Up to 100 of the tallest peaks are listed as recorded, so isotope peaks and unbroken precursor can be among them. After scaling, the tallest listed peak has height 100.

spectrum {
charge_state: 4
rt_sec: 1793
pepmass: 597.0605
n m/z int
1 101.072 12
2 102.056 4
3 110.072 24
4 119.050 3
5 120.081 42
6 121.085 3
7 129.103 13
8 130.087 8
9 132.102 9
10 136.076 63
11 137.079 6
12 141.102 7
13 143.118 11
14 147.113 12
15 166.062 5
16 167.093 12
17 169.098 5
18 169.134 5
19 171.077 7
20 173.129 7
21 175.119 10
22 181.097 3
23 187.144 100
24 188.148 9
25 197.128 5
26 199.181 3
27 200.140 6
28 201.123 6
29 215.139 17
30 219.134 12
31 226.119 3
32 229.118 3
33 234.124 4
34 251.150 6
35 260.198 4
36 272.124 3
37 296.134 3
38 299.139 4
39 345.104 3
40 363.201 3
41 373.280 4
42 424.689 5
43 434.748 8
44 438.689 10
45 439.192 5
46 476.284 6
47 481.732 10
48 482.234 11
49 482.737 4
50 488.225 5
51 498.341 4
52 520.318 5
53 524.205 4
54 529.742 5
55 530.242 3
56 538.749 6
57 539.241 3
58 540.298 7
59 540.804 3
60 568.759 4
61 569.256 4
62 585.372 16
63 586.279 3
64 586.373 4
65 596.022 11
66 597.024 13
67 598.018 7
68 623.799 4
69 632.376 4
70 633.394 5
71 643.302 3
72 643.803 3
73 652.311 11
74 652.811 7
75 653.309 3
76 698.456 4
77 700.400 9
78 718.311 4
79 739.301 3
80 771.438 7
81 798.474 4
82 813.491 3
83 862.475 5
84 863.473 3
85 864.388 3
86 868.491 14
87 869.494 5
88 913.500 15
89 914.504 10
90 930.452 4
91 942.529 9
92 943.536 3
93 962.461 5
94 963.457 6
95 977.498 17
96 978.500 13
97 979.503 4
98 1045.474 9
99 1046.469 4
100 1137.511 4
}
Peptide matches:
  (+57.02)-HTGTGGGNHVTLGGITPADSPILR (confidence 0.50)
  H(+57.02)TGTGGGNHVTLGGITPADSPILR (confidence 0.15)
Matched peaks, taking the likeliest candidate: imm H 110.07; a1 167.09; y1 175.12; b2 296.13; y8++ 434.75; b9++ 438.69; b9++ iso1 439.19; b10++ 488.23; y4 498.34; b11-H2O++ 529.74; b11-H2O++ iso1 530.24; b11++ 538.75; y5 585.37; b12-H2O++ 586.28; y5 iso1 586.37; b13++ 623.80; b14-H2O++ 643.30; b14-H2O++ iso1 643.80; b14++ 652.31; b14++ iso1 652.81; b14++ iso2 653.31; y6 700.40; y7 771.44; y8 868.49; y8 iso1 869.49

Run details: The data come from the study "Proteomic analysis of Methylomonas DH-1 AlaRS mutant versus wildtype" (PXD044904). Sample species: Methylomonas sp. Experimental condition: strain: DH-1; material: cells; medium: nitrate mineral salts medium with 20% methane. Proteolysis: trypsin. Fragmentation by HCD; spectra measured on Q Exactive Plus.